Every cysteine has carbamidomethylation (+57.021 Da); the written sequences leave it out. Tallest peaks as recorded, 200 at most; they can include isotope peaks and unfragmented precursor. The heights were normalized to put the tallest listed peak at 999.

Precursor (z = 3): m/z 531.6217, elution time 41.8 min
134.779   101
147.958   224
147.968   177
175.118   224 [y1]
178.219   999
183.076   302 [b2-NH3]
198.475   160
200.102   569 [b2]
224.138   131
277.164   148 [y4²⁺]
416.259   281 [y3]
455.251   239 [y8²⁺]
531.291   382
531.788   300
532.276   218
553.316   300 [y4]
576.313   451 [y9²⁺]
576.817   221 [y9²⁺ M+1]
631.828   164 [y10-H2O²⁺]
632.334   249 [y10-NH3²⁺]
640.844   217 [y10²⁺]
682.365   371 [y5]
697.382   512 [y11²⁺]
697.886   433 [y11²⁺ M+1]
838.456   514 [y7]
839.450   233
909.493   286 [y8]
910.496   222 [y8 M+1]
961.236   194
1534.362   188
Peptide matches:
1) AQLEK[GG]AGVEHQLR: confident, 99%
Modifications: a diglycine remnant of ubiquitin on K5 | Elemental formula: C67H113N23O22 | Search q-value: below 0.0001 | Protein's organism: Homo sapiens | Measured neutral mass: 1591.843 Da

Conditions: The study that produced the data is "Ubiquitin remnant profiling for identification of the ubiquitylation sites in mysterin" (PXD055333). Sample organism: Homo sapiens. Proteins were cut into peptides with trypsin. Setup: Orbitrap Fusion Lumos, HCD.